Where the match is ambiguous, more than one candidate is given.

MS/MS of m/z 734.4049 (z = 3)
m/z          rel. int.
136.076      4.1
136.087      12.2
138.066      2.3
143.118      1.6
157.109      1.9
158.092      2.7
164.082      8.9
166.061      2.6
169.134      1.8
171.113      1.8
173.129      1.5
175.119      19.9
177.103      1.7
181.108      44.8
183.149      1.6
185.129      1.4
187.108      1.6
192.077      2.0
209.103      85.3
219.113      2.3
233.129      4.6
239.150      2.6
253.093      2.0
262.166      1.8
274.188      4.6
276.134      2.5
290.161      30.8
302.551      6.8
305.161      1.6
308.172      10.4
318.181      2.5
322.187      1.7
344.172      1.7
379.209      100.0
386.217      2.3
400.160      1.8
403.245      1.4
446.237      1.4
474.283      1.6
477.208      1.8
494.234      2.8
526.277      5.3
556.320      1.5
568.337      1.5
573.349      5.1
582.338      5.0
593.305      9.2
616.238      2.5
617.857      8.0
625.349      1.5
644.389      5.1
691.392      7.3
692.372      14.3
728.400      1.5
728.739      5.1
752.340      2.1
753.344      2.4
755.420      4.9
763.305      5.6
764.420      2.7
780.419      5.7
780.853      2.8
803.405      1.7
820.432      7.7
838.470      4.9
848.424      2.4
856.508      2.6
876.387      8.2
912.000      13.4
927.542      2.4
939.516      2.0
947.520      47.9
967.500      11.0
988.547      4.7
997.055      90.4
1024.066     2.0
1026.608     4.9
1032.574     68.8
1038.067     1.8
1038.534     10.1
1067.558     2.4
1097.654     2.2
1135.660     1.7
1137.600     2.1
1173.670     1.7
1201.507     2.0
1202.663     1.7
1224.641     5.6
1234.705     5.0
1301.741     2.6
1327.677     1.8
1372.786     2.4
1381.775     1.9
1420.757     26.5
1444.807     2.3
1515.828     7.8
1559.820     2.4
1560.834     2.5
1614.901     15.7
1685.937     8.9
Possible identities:
#1 HAVAFVRPVSVAFEVVNGFR, almost certain
PTMs: none; Molecular formula: C103H157N29O25; Share of listed intensity explained: 75%; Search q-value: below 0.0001; Source protein: Thiol protease aleurain-like (KK1_004115, A0A151SSL6); Precursor neutral mass: 2200.193 Da
Ions assigned:
m/z 379.21: b4
m/z 997.06: y18(2+)
m/z 209.10: b2
m/z 1032.57: y19(2+)
m/z 947.52: y17(2+)
m/z 181.11: a2
m/z 290.16: b3-18
m/z 1420.76: y13
m/z 175.12: y1
m/z 912.00: b17(2+)
m/z 967.50: y8
m/z 308.17: b3
m/z 1038.53: y9
m/z 617.86: b12(2+)
m/z 820.43: y7
m/z 691.39: y6
m/z 780.42: y14-17(2+)
m/z 1224.64: y11
m/z 526.28: b5
m/z 1234.71: b12
m/z 582.34: b11(2+)
m/z 838.47: y15(2+)
m/z 988.55: y18-17(2+)
m/z 764.42: b7-17
m/z 158.09: y1-17
m/z 1560.83: y14-17 iso1
m/z 318.18: int. VAF
m/z 1559.82: y14-17
m/z 219.11: int. AF
m/z 1137.60: y10
m/z 1024.07: y19-17(2+)
m/z 1381.78: b13
m/z 157.11: y1-18
m/z 171.11: int. AV
m/z 322.19: y2
m/z 803.41: y7-17
m/z 474.28: int. AFVR
m/z 305.16: y2-17
m/z 187.11: int. VS
m/z 143.12: int. AV-28
m/z 728.40: precursor-18(3+)
m/z 625.35: b6
m/z 403.25: int. FVR

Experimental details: Taxon: Cajanus cajan. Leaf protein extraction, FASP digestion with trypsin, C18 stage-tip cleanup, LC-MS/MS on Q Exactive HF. The sample: material: leaf. Enzyme: trypsin. Mass spectrometer used: Q Exactive HF.